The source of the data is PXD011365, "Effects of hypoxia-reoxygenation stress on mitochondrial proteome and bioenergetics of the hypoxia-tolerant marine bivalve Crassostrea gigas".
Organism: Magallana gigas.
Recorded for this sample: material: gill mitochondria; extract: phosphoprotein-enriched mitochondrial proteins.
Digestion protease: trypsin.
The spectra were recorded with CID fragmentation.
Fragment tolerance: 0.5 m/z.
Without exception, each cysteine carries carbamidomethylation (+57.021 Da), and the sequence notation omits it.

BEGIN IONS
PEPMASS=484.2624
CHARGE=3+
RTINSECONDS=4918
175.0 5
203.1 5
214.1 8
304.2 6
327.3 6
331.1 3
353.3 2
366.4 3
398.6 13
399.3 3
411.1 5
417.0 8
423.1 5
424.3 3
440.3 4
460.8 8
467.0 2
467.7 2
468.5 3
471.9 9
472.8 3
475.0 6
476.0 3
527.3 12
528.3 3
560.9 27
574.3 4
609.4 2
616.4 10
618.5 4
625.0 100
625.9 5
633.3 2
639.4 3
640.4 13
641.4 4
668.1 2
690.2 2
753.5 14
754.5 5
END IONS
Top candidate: AMQYLIALKDER (confidence 99%)
Molecular formula: C64H107N17O19S | Precursor error: +0.3 ppm | Observed mass: 1449.765 Da | Stretches of unproven order: A1-M2, Y4-I6, A7-D10, E11-R12
Interpreted peaks: 203.1 b2 | 304.2 y2 | 331.1 b3 | 366.4 y6 2+ | 417.0 y10 3+ | 560.9 y9 2+ | 574.3 b10 2+ | 625.0 y10 2+